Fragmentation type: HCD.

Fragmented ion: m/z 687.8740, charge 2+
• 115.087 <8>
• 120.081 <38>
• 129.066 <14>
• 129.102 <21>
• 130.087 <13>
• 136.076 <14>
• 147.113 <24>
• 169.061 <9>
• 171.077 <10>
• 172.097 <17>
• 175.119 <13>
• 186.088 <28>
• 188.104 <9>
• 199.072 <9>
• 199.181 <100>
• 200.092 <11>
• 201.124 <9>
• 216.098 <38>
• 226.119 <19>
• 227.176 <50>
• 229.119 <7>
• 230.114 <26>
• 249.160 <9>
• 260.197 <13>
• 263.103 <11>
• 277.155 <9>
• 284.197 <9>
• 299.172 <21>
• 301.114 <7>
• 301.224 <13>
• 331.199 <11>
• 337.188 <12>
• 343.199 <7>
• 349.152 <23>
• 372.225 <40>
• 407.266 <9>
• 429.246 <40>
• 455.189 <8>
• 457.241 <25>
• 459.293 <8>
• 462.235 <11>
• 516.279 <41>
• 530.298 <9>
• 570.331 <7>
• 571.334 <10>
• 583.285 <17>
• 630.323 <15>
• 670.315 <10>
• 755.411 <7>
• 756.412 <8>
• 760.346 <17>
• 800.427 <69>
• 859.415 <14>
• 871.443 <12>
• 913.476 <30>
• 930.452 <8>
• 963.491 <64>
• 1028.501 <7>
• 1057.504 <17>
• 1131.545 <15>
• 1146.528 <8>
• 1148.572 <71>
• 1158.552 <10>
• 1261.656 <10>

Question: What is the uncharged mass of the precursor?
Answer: Neutral mass: 1373.733 Da; formula: (m/z − 1.00728) × 2.

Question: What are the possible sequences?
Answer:
- ILGQYLGNSGPQK (confidence 99%)

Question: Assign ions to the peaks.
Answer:
ion	m/z
y1-H2O	129.10
y1-NH3	130.09
imm(Y)	136.08
y1	147.11
int GQ	186.09
a2	199.18
int PQ	226.12
b2	227.18
int YL-CO	249.16
int YL	277.16
b3	284.20
int LGQ	299.17
int GQY	349.15
y3	372.23
y4	429.25
int LGQY	462.24
y5	516.28
y6	630.32
y7-NH3	670.32
y8	800.43
y9	963.49
y11-NH3	1131.55
y11	1148.57
y12	1261.66

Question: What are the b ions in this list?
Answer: b2 and b3.